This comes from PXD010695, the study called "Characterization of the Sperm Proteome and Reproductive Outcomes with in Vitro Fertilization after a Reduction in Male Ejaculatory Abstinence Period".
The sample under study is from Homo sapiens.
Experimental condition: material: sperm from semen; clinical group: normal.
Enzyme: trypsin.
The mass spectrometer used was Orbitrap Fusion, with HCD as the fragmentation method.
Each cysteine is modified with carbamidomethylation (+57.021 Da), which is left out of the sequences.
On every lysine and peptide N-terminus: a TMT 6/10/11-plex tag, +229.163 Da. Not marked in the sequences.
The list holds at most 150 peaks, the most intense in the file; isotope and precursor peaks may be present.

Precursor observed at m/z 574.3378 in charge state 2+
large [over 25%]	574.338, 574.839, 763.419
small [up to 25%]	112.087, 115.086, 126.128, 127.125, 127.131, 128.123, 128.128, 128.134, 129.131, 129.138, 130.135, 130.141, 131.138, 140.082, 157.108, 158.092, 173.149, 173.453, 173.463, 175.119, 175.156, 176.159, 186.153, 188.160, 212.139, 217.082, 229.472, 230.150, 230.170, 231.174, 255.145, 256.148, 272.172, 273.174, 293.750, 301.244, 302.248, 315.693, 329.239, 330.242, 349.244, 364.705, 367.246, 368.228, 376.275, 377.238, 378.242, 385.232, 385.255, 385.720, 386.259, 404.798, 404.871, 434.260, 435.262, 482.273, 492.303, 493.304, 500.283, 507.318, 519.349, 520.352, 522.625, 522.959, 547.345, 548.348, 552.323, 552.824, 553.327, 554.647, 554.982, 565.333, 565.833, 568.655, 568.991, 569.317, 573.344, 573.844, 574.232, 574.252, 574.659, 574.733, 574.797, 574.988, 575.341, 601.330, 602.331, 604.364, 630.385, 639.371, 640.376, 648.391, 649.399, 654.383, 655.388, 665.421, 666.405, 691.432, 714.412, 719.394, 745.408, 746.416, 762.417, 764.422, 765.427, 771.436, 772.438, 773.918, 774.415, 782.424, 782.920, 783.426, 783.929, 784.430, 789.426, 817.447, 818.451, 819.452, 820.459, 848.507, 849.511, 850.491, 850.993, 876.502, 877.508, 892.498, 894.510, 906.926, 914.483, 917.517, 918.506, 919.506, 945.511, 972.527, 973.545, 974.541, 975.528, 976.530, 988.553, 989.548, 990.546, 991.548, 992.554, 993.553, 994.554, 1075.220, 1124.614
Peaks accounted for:
| m/z | ion |
|---|---|
| 175.119 | y1 |
| 272.172 | y2 |
| 385.255 | y3 |
| 500.283 | y4 |
| 601.330 | y5 |
| 714.412 | y6 |
| 771.436 | y7 |
| 377.238 | b1 |
| 434.260 | b2 |
| 547.345 | b3 |
| 648.391 | b4 |
| 763.419 | b5 |
| 876.502 | b6 |
| 157.108 | y1-H2O |
| 158.092 | y1-NH3 |
| 255.145 | y2-NH3 |
| 367.246 | y3-H2O |
| 368.228 | y3-NH3 |
| 482.273 | y4-H2O |
| 630.385 | b4-H2O |
| 745.408 | b5-H2O |
| 349.244 | a1 |
| 519.349 | a3 |
| 848.507 | a6 |
| 565.333 | precursor-H2O++ |
| 574.338 | precursor++ |
| 217.082 | int(TD) |
| 112.087 | immonium R-NH3 |
| 230.170 | cleaved tag |
| 126.128 | reporter ion |
| 127.125 | reporter ion |
| 127.131 | reporter ion |
| 128.123 | reporter ion |
| 128.128 | reporter ion |
| 128.134 | reporter ion |
| 129.131 | reporter ion |
| 129.138 | reporter ion |
| 130.135 | reporter ion |
| 130.141 | reporter ion |
| 131.138 | reporter ion |
| 231.174 | cleaved tag 13C |
| 256.148 | y2-NH3 13C |
| 273.174 | y2 13C |
| 378.242 | b1 13C |
| 386.259 | y3 13C |
| 435.262 | b2 13C |
| 520.352 | a3 13C |
| 548.348 | b3 13C |
| 565.833 | precursor-H2O++ 13C |
| 602.331 | y5 13C |
| 649.399 | b4 13C |
| 746.416 | b5-H2O 13C |
| 764.422 | b5 13C |
| 765.427 | b5 13C2 |
| 772.438 | y7 13C |
| 849.511 | a6 13C |
| 877.508 | b6 13C |
Possible identities:
#1 FGITDLPR: confident, 99%
Mods: only the fixed ones; Calculated mass: 1146.6600 Da; Mass error: +0.9 ppm; Explained intensity: 58%; Protein: EF-hand domain-containing protein 1 (EFHC1, Q5JVL4); Protein positions: 359-366; Organism: Homo sapiens; Neutral mass: 1146.661 Da; Residues the ladder does not order: none